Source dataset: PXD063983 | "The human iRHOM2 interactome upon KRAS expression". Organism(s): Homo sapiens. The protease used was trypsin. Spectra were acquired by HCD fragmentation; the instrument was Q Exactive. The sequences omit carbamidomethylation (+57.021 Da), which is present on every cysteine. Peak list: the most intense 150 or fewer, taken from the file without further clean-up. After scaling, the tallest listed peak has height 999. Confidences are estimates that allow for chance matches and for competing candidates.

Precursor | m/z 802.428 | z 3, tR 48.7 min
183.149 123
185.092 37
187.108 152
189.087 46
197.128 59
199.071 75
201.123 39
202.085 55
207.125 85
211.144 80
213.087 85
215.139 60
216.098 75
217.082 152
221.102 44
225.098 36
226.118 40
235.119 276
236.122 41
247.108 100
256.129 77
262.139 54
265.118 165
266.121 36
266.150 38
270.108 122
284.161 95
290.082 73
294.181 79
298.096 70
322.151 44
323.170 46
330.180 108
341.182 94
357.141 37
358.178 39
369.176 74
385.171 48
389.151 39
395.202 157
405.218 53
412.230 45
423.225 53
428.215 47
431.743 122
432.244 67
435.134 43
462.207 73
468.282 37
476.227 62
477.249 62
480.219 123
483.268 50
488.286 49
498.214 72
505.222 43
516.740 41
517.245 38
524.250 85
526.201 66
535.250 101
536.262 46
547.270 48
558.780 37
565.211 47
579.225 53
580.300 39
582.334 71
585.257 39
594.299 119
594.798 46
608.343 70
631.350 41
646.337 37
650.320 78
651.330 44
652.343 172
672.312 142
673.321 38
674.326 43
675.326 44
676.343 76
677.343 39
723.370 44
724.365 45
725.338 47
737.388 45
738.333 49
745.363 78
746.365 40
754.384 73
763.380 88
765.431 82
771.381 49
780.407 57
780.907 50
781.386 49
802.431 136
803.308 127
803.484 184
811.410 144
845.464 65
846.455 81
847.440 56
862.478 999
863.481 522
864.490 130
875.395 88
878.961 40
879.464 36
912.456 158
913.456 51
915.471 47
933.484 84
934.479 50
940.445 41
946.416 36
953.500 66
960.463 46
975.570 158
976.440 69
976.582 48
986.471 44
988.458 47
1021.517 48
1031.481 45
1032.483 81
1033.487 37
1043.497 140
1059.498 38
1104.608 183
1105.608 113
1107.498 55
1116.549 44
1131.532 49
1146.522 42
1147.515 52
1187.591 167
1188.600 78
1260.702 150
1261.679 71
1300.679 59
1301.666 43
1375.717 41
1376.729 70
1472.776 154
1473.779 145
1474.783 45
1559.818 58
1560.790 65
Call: GIPHSASPVSPDGVQ(+0.98)IPLKEYGR (very high, 99%)
Formula: C107H169N29O34; Theoretical neutral mass: 2404.2387 Da; Explained intensity: 40%; Bonds covered: 13 of 22; Protein: Inactive rhomboid protein 2 (RHBDF2, Q6PJF5); Residues the ladder does not order: G1-H4, S5-S7, P8-V9, G13-V14, Y21-R23
Interpreted peaks:
256.129: int ASP
266.150: int SPV-H2O
270.108: int PDG
284.161: int SPV
322.151: int PHS
357.141: int SPDG
369.176: int PDGV
395.202: y3+
405.218: b4+
423.225: y7-NH3++
431.743: y7++
432.244: y7++ M+1
468.282: int PLKE
480.219: int PHSAS
488.286: y8++
524.250: y4+
631.350: int PLKEY
650.320: b7+
651.330: b7+ M+1
652.343: y5+
763.380: b16-H2O++
765.431: y6+
780.407: y14++
780.907: y14++ M+1
845.464: y7-NH3+
846.455: b9+
862.478: y7+
863.481: y7+ M+1
864.490: y7+ M+2
915.471: b10-H2O+
933.484: b10+
934.479: b10+ M+1
975.570: y8+
1104.608: y9+
1105.608: y9+ M+1
1260.702: y11+
1301.666: b14+
1375.717: y12+
1472.776: y13+
1473.779: y13+ M+1
1474.783: y13+ M+2
1559.818: y14+